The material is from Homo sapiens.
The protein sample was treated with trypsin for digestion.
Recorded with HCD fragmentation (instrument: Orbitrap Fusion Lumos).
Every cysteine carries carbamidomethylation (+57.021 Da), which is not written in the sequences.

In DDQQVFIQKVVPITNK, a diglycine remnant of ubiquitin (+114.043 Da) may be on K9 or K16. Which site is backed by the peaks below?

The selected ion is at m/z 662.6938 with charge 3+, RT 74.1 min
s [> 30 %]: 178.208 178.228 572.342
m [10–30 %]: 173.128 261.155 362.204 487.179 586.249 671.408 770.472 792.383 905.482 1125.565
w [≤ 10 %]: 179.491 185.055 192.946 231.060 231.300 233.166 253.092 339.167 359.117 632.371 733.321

Ion(s) y3 at 362.204, y5 at 572.342 and y6 at 671.408: match for K9, no match for K16. The peptide is DDQQVFIQK(+114.04)VVPITNK; the site is K9.

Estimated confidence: high, 99%
Peak identities: 231.060 b2; 261.155 y2; 359.117 b3; 362.204 y3; 487.179 b4; 572.342 y5; 586.249 b5; 671.408 y6; 733.321 b6; 770.472 y7